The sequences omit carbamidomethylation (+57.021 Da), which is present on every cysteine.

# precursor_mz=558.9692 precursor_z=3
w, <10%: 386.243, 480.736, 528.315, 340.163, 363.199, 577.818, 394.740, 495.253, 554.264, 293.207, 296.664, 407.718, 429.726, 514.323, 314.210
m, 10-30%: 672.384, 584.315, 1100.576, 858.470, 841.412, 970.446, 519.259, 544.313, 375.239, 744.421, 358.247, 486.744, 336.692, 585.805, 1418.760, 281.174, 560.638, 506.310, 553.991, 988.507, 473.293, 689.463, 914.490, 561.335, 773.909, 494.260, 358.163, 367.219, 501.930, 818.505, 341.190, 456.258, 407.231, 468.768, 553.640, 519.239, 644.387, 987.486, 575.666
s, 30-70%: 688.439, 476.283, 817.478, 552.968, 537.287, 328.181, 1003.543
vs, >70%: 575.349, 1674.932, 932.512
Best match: KKTDAQADEIVTVEK [0.99]
PTMs: none
Elemental formula: C71H123N19O27
Backbone bonds with an ion: 9 of 14
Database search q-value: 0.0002
Stretches of unproven order: K2-T3, D4-A5, T12-K15
Annotated peaks:
internal IVT	314.210
b6-NH3²⁺	328.181
b6²⁺	336.692
internal DEI	358.163
b3	358.247
b7-H2O²⁺	363.199
b8²⁺	429.726
b4-NH3	456.258
y4	476.283
b5	544.313
p-H2O³⁺	552.968
y5	575.349
b6	672.384
y6	688.439
y14²⁺	773.909
y7	817.478
b8-NH3	841.412
y8-H2O	914.490
y8	932.512
b9-NH3	970.446
b9	987.486
y9	1003.543
b10	1100.576

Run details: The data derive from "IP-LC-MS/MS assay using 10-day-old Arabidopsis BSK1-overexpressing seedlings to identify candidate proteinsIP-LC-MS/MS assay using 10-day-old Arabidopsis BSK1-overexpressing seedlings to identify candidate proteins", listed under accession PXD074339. The material is from Arabidopsis thaliana. Experimental condition: material: seedlings; time: 10 days; extract: anti-GFP immunoprecipitation. Enzyme used for proteolysis: trypsin. Spectra were acquired by CID fragmentation; the instrument was timsTOF Pro.